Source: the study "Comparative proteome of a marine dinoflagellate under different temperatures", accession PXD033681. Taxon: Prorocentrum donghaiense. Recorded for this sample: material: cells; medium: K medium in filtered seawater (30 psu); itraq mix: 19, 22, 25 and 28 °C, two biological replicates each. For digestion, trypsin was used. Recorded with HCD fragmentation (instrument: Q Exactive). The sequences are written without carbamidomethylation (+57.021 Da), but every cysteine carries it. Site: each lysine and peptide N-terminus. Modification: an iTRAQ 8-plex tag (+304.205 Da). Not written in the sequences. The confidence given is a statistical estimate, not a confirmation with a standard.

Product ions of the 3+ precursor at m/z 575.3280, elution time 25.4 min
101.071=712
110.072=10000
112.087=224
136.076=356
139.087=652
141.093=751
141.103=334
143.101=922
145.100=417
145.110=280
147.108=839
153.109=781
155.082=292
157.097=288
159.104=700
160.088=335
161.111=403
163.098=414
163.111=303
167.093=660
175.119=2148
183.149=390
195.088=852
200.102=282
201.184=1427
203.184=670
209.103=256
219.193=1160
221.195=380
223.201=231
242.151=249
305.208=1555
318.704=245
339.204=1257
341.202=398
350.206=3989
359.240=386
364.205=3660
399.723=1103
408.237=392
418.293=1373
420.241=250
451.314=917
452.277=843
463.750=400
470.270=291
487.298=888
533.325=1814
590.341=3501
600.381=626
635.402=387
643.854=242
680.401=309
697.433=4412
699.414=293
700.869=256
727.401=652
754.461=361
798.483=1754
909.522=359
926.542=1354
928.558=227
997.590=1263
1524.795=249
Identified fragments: y1 +R 175.119, y3 +IA 359.240, y4 +Q 487.298, y5 +L 600.381, y6 +P 697.433, y7 +T 798.483, y8 +Q 926.542, y9 +A 997.590, b1 +I 418.293, b2 +D 533.325, b3 +G 590.341, b4 +H 727.401, b4 2+ 364.205, b5 2+ +A 399.723, b6 2+ +Q 463.750, y4-NH3 470.270, y6-NH3 680.401, y8-NH3 909.522, internal GH-CO 167.093, internal GH 195.088, internal AQ 200.102, internal HA 209.103, internal LQ 242.151, internal PLQ 339.204, imm(Q) 101.071, imm(H) 110.072, imm(R-NH3) 112.087
Interpretation: IDGHAQTPLQIAR 0.99
Mods: only the fixed ones
Monoisotopic mass: 1722.9684 Da
Error: -3.6 ppm
Explained intensity: 64%
Backbone bonds with an ion: 11 of 12
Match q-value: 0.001
Protein match: Protein phosphatase (PCOR1329_LOCUS65497, A0ABN9WDH7)
Residues: 204-216
Measured neutral mass: 1722.962 Da